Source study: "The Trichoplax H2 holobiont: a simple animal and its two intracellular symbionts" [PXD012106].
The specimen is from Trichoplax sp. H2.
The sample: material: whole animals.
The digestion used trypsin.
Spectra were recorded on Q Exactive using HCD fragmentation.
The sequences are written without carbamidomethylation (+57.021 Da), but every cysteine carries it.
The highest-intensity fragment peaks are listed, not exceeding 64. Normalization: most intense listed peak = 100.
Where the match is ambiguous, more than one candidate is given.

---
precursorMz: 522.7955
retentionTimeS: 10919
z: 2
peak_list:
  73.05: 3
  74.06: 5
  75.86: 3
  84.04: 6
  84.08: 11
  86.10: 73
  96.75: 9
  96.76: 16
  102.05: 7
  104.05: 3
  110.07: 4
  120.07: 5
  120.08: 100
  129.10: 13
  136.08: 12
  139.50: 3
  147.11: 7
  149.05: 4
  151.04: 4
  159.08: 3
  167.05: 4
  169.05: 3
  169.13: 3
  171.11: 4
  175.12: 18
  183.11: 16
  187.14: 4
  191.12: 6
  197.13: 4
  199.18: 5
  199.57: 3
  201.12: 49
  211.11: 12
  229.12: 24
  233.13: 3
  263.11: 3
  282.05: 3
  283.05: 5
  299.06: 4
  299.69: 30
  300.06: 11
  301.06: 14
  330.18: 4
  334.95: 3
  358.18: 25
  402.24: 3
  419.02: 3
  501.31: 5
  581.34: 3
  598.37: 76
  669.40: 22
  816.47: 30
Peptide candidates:
1) EVFAPVNLR | 0.99
Chemical formula: C48H77N13O13
Calculated monoisotopic mass: 1043.5764 Da
Precursor mass error: +0.1 ppm
Matched intensity: 71%
Stretches of unproven order: E1-V2, N7-L8
Explained peaks: 84.04 [imm E-18] | 86.10 [imm L/I] | 102.05 [a1] | 120.08 [imm F] | 169.13 [internal PV-28] | 175.12 [y1] | 197.13 [internal PV] | 201.12 [a2] | 211.11 [b2-18] | 229.12 [b2] | 299.69 [y5(2+)] | 358.18 [b3-18] | 402.24 [y3] | 501.31 [y4] | 581.34 [y5-17] | 598.37 [y5] | 669.40 [y6] | 816.47 [y7]